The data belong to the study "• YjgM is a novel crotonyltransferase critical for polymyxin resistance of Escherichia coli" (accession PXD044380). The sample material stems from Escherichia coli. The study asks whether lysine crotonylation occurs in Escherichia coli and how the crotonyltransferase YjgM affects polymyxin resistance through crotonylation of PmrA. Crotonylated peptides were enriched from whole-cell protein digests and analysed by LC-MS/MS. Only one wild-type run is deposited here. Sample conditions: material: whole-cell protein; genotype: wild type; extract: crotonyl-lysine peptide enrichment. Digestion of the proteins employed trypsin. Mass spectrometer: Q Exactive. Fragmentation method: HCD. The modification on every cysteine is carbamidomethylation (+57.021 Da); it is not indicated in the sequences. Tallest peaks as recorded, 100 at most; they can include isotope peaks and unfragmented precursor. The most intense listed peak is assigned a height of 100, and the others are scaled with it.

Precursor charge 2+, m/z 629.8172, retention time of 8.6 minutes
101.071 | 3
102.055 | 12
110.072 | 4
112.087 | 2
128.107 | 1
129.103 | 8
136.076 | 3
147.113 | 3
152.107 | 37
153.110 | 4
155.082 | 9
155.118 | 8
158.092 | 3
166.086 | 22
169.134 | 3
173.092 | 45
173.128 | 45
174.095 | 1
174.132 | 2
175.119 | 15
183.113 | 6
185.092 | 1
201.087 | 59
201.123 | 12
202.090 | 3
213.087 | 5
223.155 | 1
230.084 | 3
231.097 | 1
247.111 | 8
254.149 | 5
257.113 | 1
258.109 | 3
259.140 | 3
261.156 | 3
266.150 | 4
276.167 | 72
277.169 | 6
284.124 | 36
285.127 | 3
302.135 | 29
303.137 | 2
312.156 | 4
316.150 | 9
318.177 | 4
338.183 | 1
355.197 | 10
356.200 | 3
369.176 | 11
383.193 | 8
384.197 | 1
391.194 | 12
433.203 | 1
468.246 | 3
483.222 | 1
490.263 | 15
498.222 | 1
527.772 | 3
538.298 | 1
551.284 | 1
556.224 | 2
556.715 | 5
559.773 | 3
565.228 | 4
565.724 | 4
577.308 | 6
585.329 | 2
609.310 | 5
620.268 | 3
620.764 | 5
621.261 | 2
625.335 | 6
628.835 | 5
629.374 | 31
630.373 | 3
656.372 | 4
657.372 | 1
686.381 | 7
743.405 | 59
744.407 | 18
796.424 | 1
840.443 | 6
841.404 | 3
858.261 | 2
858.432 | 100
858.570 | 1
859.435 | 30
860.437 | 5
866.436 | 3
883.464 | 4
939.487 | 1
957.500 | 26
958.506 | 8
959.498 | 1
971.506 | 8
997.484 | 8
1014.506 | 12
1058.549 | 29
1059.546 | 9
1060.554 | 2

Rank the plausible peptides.
AETVDGK(+68.03)VDTR (confidence 99%)

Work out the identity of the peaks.
imm(E): 102.055
imm(R-NH3): 112.087
y1-NH3: 158.092
a2: 173.092
internal TV-CO: 173.128
a2 13C: 174.095
internal TV-CO 13C: 174.132
y1: 175.119
internal TV-H2O: 183.113
b2: 201.087
internal TV: 201.123
b2 13C: 202.090
internal ET-H2O: 213.087
internal ET: 231.097
internal GK(+68.03): 254.149
y2-NH3: 259.140
y2: 276.167
y2 13C: 277.169
b3-H2O: 284.124
b3-H2O 13C: 285.127
b3: 302.135
b3 13C: 303.137
internal TVD: 316.150
internal DGK(+68.03): 369.176
b4-H2O: 383.193
b4-H2O 13C: 384.197
y3: 391.194
internal VDGK(+68.03): 468.246
y4: 490.263
b5-H2O: 498.222
y5: 686.381
y6: 743.405
y6 13C: 744.407
y7-NH3: 841.404
y7: 858.432
y7 13C: 859.435
y7 13C2: 860.437
y8-H2O: 939.487
y8: 957.500
y8 13C: 958.506
y9: 1058.549
y9 13C: 1059.546
y9 13C2: 1060.554

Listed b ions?
b2 and b3.

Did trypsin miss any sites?
Missed sites: 0.

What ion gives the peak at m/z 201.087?
The peak at m/z 201.087 is the ion b2, which here means the first 2 residues (AE), charge 1+.